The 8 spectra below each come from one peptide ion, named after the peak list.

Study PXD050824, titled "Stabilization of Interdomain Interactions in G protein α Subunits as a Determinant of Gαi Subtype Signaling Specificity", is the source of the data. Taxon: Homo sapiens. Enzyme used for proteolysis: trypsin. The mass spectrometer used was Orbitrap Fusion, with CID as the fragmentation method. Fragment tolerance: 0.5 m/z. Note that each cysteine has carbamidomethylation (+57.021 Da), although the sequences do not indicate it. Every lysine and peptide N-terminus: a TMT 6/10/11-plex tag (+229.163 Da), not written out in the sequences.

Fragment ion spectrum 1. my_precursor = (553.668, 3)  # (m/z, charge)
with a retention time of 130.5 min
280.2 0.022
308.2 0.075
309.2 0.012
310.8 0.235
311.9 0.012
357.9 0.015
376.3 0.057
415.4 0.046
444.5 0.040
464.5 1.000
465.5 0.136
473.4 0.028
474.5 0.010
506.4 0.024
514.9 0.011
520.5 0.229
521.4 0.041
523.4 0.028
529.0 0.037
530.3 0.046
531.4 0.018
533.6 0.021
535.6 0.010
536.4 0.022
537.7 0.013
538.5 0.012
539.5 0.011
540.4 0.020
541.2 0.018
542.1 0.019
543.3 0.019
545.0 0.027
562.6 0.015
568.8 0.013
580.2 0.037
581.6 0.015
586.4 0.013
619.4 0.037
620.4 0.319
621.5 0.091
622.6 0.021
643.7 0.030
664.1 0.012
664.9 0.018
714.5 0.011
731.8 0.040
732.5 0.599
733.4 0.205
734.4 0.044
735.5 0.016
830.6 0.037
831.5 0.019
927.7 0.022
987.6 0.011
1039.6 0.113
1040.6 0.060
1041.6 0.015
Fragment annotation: 376.3 [y(1) +K] | 523.4 [y(2) +F] | 620.4 [y(3) +P] | 310.8 [y(3)++] | 830.6 [y(5) +PL] | 927.7 [y(6) +P] | 464.5 [y(6)++] | 619.4 [b(4)] | 732.5 [b(5) +L] | 415.4 [b(6)++ +P] | 1039.6 [b(8) +PL] | 520.5 [b(8)++] | 506.4 [y(2)-NH3] | 621.5 [y(3) 13C] | 831.5 [y(5) 13C]
First choice: SNTSLPPLPFK (near certain)
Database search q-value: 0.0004
Protein: Proliferation marker protein Ki-67 (MKI67, P46013)
Order not fixed by the main ion series: S1-S4, P7-L8

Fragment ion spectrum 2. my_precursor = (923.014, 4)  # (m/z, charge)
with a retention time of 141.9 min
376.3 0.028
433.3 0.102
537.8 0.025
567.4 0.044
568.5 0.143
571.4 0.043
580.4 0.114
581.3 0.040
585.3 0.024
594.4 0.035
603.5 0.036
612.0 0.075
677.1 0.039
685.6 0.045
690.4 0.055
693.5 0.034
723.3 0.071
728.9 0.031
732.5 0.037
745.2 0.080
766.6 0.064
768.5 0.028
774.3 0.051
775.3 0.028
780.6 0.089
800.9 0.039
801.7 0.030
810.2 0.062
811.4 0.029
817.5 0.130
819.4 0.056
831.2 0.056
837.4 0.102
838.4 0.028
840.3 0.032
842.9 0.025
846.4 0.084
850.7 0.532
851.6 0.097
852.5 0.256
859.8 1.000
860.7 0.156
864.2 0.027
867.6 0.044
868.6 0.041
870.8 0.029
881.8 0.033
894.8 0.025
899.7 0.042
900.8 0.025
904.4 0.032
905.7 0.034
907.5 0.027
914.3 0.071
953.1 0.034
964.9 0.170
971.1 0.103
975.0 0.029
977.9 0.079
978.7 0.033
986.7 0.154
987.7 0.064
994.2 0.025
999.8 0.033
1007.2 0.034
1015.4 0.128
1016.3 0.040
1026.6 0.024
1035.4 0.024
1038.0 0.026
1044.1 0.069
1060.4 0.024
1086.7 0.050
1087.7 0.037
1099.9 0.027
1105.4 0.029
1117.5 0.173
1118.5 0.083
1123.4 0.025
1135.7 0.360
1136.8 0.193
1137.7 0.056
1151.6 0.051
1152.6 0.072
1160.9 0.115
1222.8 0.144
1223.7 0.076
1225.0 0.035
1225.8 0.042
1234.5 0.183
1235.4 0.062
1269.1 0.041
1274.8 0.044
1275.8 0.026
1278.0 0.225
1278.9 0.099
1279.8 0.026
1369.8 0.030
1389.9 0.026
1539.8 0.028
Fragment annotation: 376.3 [y(1) +K] | 433.3 [y(2) +G] | 580.4 [y(3) +F] | 693.5 [y(4) +L] | 780.6 [y(5) +S] | 867.6 [y(6) +S] | 1135.7 [y(9) +PGN] | 568.5 [y(9)++] | 1222.8 [y(10) +S] | 1369.8 [y(11) +F] | 986.7 [y(17)++] | 859.8 [b(13)++] | 964.9 [b(15)++ +PL] | 1015.4 [b(16)++ +T] | 1117.5 [b(18)++ +GF] | 1160.9 [b(19)++ +S] | 1234.5 [b(20)++ +F] | 1278.0 [b(21)++ +S] | 850.7 [b(13)-H2O++] | 581.3 [y(3) 13C] | 1136.8 [y(9) 13C] | 1223.7 [y(10) 13C]
First choice: KVDSSVLGSLSSVPLTGFSFSPGNSSLFGK (near certain)
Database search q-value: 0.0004
Protein: Nuclear pore complex protein Nup50 (NUP50, Q9UKX7)
Order not fixed by the main ion series: K1-V13, P14-L15, G17-F18, P22-N24

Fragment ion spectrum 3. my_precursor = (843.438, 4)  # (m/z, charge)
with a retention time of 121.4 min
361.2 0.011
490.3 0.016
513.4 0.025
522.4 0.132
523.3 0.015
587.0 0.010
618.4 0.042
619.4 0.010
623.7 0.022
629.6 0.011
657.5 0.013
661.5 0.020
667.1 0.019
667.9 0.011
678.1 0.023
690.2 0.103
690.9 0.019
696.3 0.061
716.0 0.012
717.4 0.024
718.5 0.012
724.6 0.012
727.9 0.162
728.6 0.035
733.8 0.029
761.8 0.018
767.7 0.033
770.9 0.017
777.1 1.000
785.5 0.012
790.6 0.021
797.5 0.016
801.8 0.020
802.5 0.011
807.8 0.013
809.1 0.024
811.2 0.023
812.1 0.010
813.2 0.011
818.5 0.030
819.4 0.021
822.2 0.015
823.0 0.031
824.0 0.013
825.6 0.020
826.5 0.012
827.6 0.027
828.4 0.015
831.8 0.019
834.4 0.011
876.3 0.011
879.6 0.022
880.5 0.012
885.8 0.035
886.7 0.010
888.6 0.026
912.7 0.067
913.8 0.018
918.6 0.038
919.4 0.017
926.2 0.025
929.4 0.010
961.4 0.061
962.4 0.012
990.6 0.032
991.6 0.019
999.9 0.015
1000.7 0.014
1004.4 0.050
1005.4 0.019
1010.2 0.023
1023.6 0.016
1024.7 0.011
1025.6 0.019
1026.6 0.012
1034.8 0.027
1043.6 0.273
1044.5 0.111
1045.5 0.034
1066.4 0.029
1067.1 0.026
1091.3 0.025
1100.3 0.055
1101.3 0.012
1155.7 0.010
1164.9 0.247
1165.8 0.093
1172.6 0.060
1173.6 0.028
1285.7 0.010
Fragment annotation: 618.4 [y(5)] | 717.4 [y(6) +V] | 818.5 [y(7) +T] | 1043.6 [y(9) +PQ] | 522.4 [y(9)++] | 1172.6 [y(10) +E] | 1100.3 [b(18)++] | 1164.9 [b(19)++ +E] | 777.1 [b(19)+++] | 690.2 [b(17)-H2O+++] | 727.9 [b(18)-H2O+++] | 619.4 [y(5) 13C] | 718.5 [y(6) 13C] | 1044.5 [y(9) 13C] | 1173.6 [y(10) 13C]
First choice: ETSIELDVHHPPTVTLSIEPQTVQEGER (near certain)
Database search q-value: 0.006
Protein: Kin of IRRE-like protein 1 (KIRREL1, Q96J84)
Order not fixed by the main ion series: E1-I18, P20-Q21, Q24-R28

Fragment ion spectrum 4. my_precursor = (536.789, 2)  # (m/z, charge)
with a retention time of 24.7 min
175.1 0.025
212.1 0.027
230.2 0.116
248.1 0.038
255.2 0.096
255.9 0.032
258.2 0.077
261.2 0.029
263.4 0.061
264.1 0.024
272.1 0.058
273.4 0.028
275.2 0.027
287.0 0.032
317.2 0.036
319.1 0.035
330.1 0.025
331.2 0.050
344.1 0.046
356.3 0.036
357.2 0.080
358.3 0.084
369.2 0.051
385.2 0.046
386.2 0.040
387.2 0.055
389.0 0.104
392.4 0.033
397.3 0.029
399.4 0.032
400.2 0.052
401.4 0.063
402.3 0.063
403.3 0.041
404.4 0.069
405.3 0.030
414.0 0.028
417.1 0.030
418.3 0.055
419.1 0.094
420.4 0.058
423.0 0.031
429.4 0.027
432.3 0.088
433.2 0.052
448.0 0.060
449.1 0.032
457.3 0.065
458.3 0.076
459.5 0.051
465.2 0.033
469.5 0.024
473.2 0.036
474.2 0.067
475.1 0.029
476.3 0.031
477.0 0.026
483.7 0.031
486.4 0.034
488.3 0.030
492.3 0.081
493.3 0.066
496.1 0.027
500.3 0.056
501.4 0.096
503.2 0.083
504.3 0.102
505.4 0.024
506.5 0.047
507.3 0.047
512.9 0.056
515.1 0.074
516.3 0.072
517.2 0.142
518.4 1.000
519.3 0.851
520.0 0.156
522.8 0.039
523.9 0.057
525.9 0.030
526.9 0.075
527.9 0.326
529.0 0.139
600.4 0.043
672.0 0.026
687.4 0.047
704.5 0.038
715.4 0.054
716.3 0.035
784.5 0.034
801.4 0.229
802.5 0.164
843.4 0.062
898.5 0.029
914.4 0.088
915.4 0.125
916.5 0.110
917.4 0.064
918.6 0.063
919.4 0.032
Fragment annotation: 175.1 [y(1) +R] | 272.1 [y(2) +P] | 473.2 [y(4) +SN] | 715.4 [y(6) +QN] | 358.3 [b(1) +Q] | 486.4 [b(2) +Q] | 600.4 [b(3) +N] | 687.4 [b(4) +S] | 801.4 [b(5) +N] | 898.5 [b(6) +P] | 255.2 [y(2)-NH3] | 330.1 [a(1)] | 458.3 [a(2)] | 527.9 [precursor-H2O++]
First choice: QQNSNPR (very likely)
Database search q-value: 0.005
Protein: RNA-binding protein 34 (RBM34, P42696)
Order not fixed by the main ion series: none

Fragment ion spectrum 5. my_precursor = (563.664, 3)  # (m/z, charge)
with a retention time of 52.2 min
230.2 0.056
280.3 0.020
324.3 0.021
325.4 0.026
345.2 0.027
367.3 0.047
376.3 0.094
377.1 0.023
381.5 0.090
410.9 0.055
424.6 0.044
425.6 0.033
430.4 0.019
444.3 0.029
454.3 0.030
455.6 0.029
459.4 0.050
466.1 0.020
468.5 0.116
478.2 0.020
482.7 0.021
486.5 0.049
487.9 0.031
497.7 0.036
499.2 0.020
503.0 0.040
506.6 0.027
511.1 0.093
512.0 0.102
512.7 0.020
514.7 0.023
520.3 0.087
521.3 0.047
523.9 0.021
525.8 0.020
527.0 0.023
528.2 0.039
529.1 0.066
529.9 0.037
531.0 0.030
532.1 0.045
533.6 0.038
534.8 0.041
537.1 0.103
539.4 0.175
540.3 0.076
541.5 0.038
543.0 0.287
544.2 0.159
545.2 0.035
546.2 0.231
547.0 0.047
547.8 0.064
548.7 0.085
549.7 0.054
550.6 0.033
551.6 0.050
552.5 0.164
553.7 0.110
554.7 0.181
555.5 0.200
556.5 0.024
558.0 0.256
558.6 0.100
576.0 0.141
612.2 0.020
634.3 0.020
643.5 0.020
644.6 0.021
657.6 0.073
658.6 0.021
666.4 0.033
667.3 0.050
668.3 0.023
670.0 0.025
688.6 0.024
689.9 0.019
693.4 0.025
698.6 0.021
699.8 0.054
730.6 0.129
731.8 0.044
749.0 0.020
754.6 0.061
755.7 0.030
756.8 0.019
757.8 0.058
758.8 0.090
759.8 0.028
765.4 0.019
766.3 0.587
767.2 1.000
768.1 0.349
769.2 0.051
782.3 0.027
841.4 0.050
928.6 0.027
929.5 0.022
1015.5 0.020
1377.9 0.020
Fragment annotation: 376.3 [y(1) +K] | 539.4 [y(2) +Y] | 667.3 [y(3) +Q] | 841.4 [y(5) +SS] | 928.6 [y(6) +S] | 1015.5 [y(7) +S] | 381.5 [b(3)++ +KSS] | 468.5 [b(5)++ +SS] | 512.0 [b(6)++ +S] | 576.0 [b(7)++ +Q] | 543.0 [y(8)-H2O++] | 558.0 [precursor-H2O+++] | 377.1 [y(1) 13C] | 540.3 [y(2) 13C] | 668.3 [y(3) 13C]
First choice: KSSSSSQYK (near certain)
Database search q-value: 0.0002
Protein: GRAM domain-containing protein 2B (GRAMD2B, Q96HH9)
Order not fixed by the main ion series: K1-S2

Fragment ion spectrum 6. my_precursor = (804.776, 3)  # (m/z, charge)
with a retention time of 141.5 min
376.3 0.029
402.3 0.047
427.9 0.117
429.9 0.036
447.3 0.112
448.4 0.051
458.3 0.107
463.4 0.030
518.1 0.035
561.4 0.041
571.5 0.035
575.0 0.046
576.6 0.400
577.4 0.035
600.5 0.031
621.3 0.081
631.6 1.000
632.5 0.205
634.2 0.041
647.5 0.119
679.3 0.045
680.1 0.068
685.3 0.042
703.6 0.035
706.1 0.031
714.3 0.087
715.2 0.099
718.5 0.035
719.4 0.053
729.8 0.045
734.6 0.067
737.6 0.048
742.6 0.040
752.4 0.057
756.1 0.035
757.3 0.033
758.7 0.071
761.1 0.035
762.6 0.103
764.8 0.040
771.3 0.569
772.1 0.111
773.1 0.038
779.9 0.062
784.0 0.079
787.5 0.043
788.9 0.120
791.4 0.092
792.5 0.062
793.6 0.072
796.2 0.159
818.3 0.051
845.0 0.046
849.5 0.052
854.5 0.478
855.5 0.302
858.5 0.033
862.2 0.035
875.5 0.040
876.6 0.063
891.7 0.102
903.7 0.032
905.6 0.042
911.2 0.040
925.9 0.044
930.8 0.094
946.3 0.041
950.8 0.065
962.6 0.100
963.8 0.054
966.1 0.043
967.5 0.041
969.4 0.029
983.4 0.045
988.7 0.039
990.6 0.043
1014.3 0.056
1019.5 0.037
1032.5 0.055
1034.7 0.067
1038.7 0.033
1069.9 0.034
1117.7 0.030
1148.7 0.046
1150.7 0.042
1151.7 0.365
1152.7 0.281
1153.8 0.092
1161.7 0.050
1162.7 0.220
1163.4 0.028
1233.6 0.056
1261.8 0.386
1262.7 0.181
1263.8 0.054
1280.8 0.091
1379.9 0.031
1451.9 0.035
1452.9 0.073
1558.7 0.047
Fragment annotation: 561.4 [y(4)] | 757.3 [y(6) +PV] | 854.5 [y(7) +P] | 427.9 [y(7)++] | 967.5 [y(8) +L] | 1151.7 [y(10) +PS] | 576.6 [y(10)++] | 402.3 [b(2) +TA] | 742.6 [b(5) +LLN] | 905.6 [b(6) +Y] | 1034.7 [b(7) +E] | 1148.7 [b(8) +N] | 1261.8 [b(9) +L] | 631.6 [b(9)++] | 771.3 [b(12)-H2O++] | 714.3 [b(11)-H2O++ or a(5)] | 855.5 [y(7) 13C] | 1152.7 [y(10) 13C] | 1262.7 [b(9) 13C]
First choice: TALLNYENLPSLPPVWEAR (near certain)
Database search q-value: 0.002
Protein: Fibroblast growth factor receptor substrate 2 (FRS2, Q8WU20)
Order not fixed by the main ion series: T1-A2, L3-N5, P10-S11, P14-V15, W16-R19

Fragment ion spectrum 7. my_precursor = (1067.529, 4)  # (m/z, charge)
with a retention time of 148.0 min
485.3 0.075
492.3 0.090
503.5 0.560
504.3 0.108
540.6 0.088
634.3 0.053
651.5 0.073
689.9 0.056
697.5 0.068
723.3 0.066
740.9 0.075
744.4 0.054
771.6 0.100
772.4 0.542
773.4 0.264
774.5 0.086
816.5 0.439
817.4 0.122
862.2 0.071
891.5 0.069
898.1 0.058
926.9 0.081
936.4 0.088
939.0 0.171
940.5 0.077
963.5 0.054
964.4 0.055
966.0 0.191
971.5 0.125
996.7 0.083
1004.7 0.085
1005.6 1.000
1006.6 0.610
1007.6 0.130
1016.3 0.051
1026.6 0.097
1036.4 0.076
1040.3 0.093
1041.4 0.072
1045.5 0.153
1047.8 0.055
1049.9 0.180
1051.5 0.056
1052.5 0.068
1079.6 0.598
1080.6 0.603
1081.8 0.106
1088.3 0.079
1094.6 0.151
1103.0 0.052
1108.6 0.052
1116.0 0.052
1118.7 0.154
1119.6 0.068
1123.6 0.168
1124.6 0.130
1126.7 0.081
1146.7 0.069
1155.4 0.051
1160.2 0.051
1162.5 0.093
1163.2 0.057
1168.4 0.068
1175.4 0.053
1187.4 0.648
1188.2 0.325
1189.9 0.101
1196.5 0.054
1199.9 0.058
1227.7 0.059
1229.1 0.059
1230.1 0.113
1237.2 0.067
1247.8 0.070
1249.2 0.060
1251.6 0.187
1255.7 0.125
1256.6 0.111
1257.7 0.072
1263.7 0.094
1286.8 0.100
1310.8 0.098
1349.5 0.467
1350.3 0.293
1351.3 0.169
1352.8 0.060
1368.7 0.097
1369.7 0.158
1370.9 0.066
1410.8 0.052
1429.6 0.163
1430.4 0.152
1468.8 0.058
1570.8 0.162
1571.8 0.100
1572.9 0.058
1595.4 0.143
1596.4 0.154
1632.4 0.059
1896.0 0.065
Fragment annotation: 651.5 [y(3) +FQK] | 1005.6 [y(6) +PQE] | 503.5 [y(6)++] | 1118.7 [y(7) +I] | 1247.8 [y(8) +E] | 689.9 [y(9)++ +M] | 1187.4 [y(17)++] | 1349.5 [y(20)++ +PVQ] | 1429.6 [y(21)++ +C] | 772.4 [b(4)] | 1079.6 [b(7) +PPL] | 540.6 [b(7)++] | 1263.7 [b(9) +PS] | 1410.8 [b(10) +F] | 1570.8 [b(11) +C] | 996.7 [b(15)++] | 891.5 [y(5)-NH3] | 744.4 [a(4)] | 773.4 [b(4) 13C] | 1006.6 [y(6) 13C] | 1119.6 [y(7) 13C] | 1571.8 [b(11) 13C]
First choice: QNNWPPLPSFCPVQPCFFQDISMEIPQEFQK (very likely)
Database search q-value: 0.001
Protein: Secretory carrier-associated membrane protein 3 (SCAMP3, O14828)
Order not fixed by the main ion series: Q1-W4, P5-L7, P8-S9, P12-Q14, C16-S22, P26-E28, F29-K31

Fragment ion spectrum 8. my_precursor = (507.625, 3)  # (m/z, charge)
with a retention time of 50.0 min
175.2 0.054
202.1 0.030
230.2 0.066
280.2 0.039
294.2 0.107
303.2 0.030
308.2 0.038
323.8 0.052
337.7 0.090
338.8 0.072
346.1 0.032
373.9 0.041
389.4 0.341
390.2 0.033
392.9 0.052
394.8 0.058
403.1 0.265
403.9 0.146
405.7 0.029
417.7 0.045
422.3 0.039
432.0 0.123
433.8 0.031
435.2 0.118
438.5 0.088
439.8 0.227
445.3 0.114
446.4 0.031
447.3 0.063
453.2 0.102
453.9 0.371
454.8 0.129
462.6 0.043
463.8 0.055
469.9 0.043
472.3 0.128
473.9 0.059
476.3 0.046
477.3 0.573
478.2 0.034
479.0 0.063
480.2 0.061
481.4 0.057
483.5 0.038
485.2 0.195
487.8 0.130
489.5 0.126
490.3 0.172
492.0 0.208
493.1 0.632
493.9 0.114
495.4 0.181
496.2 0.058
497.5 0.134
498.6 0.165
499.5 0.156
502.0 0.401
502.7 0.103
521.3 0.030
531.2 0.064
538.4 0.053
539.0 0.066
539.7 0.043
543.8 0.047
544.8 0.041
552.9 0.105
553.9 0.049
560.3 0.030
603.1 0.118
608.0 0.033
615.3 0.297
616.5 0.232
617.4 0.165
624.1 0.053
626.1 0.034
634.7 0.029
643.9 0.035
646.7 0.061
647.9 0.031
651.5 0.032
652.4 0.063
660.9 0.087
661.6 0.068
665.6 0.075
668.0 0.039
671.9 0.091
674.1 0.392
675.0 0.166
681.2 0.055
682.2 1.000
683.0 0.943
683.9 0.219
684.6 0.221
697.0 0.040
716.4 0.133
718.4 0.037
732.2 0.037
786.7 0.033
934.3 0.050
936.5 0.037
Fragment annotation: 175.2 [y(1) +R] | 615.3 [y(5)] | 716.4 [y(6) +T] | 294.2 [b(1)++ +K] | 337.7 [b(2)++ +S] | 453.9 [b(4)++ +MT] | 502.7 [b(5)++ +P] | 552.9 [b(6)++ +T] | 674.1 [b(8)++ +QN] | 502.0 [precursor-H2O+++]
First choice: KSMTPTQNR (near certain)
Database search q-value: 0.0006
Protein: Tumor necrosis factor receptor superfamily member 21 (TNFRSF21, O75509)
Order not fixed by the main ion series: Q7-N8